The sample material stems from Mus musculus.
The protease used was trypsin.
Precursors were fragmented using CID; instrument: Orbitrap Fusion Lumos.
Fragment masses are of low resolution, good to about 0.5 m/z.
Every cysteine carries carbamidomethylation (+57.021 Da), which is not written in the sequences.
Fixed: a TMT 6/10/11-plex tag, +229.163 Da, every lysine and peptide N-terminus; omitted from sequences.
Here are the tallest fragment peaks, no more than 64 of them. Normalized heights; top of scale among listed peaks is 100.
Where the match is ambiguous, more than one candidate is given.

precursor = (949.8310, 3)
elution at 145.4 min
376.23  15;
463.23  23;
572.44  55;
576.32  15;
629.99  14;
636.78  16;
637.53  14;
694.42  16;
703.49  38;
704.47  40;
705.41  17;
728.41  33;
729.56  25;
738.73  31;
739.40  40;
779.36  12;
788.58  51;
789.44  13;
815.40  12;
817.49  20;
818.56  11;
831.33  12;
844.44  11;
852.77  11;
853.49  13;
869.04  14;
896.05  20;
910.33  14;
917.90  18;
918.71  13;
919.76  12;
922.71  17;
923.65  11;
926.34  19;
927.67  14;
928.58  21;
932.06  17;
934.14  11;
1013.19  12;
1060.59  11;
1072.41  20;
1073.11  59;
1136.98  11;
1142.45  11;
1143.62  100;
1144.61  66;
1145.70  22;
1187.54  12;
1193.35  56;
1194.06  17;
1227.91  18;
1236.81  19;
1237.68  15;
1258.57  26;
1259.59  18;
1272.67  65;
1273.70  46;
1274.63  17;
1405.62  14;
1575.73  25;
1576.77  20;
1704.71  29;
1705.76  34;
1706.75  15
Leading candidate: QAEGLSEN(deam)GAAM(ox)AVEPTQIQLSK
Estimated confidence: 90%
PTMs: deamidation on N8 and oxidation on M12
Theoretical neutral mass: 2846.4737 Da
Precursor mass error: -0.9 ppm
From protein: Dystrophin (Dmd, P11531)
Observed mass: 2846.471 Da
Residues whose order the peaks leave open: Q1-L5, E7-A10, P16-Q18
Assigned peaks: 376.23 -> y1 +K, 463.23 -> y2 +S, 576.32 -> y3 +L, 704.47 -> y4 +Q, 817.49 -> y5 +I, 1143.62 -> y8 +PTQ, 572.44 -> y8++, 1272.67 -> y9 +E, 831.33 -> y13++, 1060.59 -> y18++, 728.41 -> b5, 815.40 -> b6 +S, 1187.54 -> b10, 1258.57 -> b11 +A, 629.99 -> b11++, 1405.62 -> b12 +M(ox), 703.49 -> b12++, 738.73 -> b13++ +A, 1575.73 -> b14 +V, 788.58 -> b14++, 1704.71 -> b15 +E, 852.77 -> b15++, 1072.41 -> b19++, 1193.35 -> b21++ +QL, 928.58 -> y6-NH3, 926.34 -> b7-H2O, 694.42 -> b12-H2O++, 779.36 -> b14-H2O++, 1236.81 -> b22++ or y22-H2O++, 705.41 -> y4 13C, 818.56 -> y5 13C, 1144.61 -> y8 13C, 1259.59 -> b11 13C, 1273.70 -> y9 13C, 1576.77 -> b14 13C, 1705.76 -> b15 13C